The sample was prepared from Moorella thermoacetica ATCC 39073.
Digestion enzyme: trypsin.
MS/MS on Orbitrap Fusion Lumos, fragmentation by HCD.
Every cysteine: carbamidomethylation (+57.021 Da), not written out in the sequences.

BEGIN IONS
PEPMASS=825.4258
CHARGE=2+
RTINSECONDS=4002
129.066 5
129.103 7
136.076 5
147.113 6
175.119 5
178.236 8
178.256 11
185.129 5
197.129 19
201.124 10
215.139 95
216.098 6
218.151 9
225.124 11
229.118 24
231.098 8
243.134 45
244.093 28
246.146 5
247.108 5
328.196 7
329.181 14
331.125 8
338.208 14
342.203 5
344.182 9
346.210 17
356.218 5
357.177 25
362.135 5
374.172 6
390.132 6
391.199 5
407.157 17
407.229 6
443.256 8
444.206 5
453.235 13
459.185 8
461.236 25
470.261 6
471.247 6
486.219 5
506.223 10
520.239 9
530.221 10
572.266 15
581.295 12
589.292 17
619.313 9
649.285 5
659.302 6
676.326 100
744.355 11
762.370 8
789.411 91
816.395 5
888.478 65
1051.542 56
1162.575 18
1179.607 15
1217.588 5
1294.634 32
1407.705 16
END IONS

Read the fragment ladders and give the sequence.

At charge 2+, a precursor m/z of 825.4258 gives a neutral mass of 1648.837 Da.

y ions: C-terminus first, starting mass water plus a proton (19.018):
y1 147.113: +128.095 = K
y2 218.151: +71.038 = A
y3 346.210: +128.059 = Q
y4 461.236: +115.026 = D
y5 589.292: +128.056 = Q
y6 676.326: +87.034 = S
y7 789.411: +113.085 = L/I
y8 888.478: +99.067 = V
y9 1051.542: +163.064 = Y
y10 1179.607: +128.065 = Q
y11 1294.634: +115.027 = D
y12 1407.705: +113.071 = L/I
How far from the last y ion to MH+? 242.14 = maybe E + L/I, or K + N; order not shown

b series | from N-terminus | start H+ (1.007):
b2 243.134: +242.127 = maybe E + L/I, or K + N; order not shown
b3 356.218: +113.084 = L/I
b4 471.247: +115.029 = D
b6 762.370: +291.123 = maybe Q + Y; order not shown

Reading, N- to C-terminus: {242.127}LDQYVLSQDQAK (unresolved stretches are given as masses). Leu and Ile weigh the same, so both are written L.

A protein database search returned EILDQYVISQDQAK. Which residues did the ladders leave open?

242.127: EI, 242.127 by calculation
Peptide mass: 1648.831 Da (calculated).

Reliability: near certain
Peak annotations:
129.103: y1-H2O+
136.076: imm. Y
147.113: y1+
201.124: y2-NH3+
215.139: a2+
216.098: int. SQ
218.151: y2+
225.124: b2-H2O+
229.118: int. LD
243.134: b2+
244.093: int. DQ
328.196: y3-H2O+
329.181: y3-NH3+
331.125: int. SQD
338.208: b3-H2O+
342.203: int. ILD
346.210: y3+
356.218: b3+
357.177: int. LDQ
391.199: int. QYV
407.157: int. DQY
444.206: y4-NH3+
453.235: b4-H2O+
459.185: int. SQDQ
461.236: y4+
470.261: int. ILDQ
471.247: b4+
506.223: int. DQYV
520.239: int. LDQY
572.266: y5-NH3+
581.295: b5-H2O+
589.292: y5+
659.302: y6-NH3+
676.326: y6+
744.355: b6-H2O+
762.370: b6+
789.411: y7+
888.478: y8+
1051.542: y9+
1162.575: y10-NH3+
1179.607: y10+
1294.634: y11+
1407.705: y12+